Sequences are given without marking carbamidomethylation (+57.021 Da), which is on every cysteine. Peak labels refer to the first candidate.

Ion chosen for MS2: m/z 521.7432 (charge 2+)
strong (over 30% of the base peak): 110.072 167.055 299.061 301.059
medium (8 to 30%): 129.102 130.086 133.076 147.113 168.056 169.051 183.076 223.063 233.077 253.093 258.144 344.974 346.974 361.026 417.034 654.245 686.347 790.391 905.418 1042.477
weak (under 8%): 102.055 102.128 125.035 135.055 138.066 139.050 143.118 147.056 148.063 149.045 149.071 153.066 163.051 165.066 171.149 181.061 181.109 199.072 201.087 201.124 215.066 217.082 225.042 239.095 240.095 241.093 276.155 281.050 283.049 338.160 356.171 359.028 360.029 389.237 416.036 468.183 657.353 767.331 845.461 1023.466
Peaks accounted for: y1 +K 147.113, y2 +E 276.155, y3 +L 389.237, y8 790.391, y9 +D 905.418, b2 +HD 253.093, b5 +SGA 468.183, b7 +AD 654.245, b8 +L 767.331, y1-H2O 129.102, y1-NH3 130.086, y2-H2O 258.144, precursor 1042.477, imm. E 102.055, imm. H 110.072
Peptide call: HDSGAADLEK - 99%
Precursor mass error: -0.8 ppm; Intensity explained: 27%; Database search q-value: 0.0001; Order not shown by the fragments: S3-A5, A6-D7

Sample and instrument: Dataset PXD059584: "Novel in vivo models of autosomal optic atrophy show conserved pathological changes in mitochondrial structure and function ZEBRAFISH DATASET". The sample under study is from Danio rerio. Experimental condition: material: larval heads. The digestion used trypsin. MS/MS acquired on Q Exactive. Fragment m/z values are singly charged equivalents where a charge could be assigned, and as recorded otherwise.